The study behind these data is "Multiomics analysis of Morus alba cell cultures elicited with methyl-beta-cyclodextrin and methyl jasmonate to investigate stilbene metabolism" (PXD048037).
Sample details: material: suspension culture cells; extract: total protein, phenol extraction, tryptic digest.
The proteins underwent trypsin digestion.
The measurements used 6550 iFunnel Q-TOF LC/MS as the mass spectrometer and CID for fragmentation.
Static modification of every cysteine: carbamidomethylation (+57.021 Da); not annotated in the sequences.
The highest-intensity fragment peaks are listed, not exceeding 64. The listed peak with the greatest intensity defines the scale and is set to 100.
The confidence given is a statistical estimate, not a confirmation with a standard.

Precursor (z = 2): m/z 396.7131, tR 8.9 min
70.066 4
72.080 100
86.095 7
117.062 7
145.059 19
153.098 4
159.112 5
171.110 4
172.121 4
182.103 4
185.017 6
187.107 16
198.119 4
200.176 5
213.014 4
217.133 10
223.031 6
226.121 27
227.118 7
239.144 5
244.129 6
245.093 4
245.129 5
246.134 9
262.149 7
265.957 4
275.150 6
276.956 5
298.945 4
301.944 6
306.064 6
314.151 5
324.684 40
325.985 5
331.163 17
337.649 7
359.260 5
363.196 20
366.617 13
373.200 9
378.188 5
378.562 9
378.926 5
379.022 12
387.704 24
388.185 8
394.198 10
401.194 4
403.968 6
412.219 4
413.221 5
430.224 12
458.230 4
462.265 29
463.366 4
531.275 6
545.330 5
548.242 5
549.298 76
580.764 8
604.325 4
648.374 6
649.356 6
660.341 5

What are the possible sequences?
1. GSVSVTSR (very likely)

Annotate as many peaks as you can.
72.080 [imm(V)]; 145.059 [b2]; 159.112 [internal SV-28]; 187.107 [internal SV]; 226.121 [b3-18]; 244.129 [b3]; 245.129 [y2-17]; 262.149 [y2]; 275.150 [y5(2+)]; 324.684 [y6(2+)]; 331.163 [b4]; 363.196 [y3]; 387.704 [parent-18(2+)]; 412.219 [b5-18]; 430.224 [b5]; 462.265 [y4]; 531.275 [b6]; 549.298 [y5]; 648.374 [y6]

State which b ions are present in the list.
b2, b3, b4, b5 and b6.

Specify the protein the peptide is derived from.
argininosuccinate synthase (L484_002180, W9S1K2, Morus notabilis), residues 358 to 365.